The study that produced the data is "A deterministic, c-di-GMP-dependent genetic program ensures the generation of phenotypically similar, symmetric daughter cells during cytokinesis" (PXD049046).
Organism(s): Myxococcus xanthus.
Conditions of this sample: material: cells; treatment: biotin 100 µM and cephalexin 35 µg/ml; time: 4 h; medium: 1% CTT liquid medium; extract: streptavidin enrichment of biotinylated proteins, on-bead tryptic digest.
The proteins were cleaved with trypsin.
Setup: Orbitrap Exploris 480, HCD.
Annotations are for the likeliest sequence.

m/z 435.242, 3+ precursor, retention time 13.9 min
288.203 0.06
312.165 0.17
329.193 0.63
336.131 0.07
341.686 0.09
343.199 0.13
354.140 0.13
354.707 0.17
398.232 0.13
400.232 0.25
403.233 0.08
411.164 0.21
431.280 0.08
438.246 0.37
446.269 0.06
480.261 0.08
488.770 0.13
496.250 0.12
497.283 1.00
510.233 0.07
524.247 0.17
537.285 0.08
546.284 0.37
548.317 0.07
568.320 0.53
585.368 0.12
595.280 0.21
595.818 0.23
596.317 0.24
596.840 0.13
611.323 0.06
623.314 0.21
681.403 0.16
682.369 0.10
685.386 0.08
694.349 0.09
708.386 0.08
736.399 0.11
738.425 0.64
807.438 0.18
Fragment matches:
- y5, 497.283
- y8, 738.425
- y3, 329.193
- y6, 568.320
- y11²⁺, 546.284
- y9²⁺, 438.246
- y4, 400.232
- y12²⁺ 13C, 596.317
- y12²⁺, 595.818
- internal-DTHG, 411.164
- b6, 623.314
- b8, 807.438
- y7, 681.403
- y10²⁺, 488.770
- internal-DTH, 354.140
- b7, 736.399
- y5-NH3, 480.261
- internal-DTH-H2O, 336.131
Rank 1: LVDTHGIAPAPGR (99%)
Modifications: none
Chemical formula: C57H94N18O17
Calculated monoisotopic mass: 1302.7044 Da
Explained intensity: 70%
Cleavages seen: 10 of 12
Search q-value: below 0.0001
Neutral mass: 1302.704 Da